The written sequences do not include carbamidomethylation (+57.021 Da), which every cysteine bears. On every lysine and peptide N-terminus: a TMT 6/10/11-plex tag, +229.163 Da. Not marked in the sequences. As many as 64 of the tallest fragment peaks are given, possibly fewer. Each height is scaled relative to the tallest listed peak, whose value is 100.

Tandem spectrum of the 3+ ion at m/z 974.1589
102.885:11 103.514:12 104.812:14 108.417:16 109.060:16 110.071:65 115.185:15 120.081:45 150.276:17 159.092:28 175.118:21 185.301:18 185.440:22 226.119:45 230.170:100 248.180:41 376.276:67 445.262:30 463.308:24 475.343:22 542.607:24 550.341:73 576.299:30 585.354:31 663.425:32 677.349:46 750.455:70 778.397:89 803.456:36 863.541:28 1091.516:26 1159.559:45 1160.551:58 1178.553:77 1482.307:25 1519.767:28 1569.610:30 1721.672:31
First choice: SQMTTPSESPQSFEFGSLSISSK - very strong
Modified residues: only the fixed ones
Calculated mass: 2919.4577 Da
Precursor error: -1.0 ppm
Cleavages seen: 12 of 22
Fragment assignments:
mz,ion
376.276,y1
463.308,y2
550.341,y3
663.425,y4
750.455,y5
863.541,y6
445.262,b2
576.299,b3
677.349,b4
778.397,b5
1091.516,b8
1178.553,b9
1160.551,b9-H2O
226.119,PQ internal
120.081,immonium F
230.170,whole tag

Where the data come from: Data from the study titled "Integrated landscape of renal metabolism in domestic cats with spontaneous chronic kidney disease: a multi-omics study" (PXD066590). Organism: Felis catus. Sample details: material: kidney medulla. The digest was prepared with trypsin. Instrument of acquisition: Orbitrap Fusion Lumos.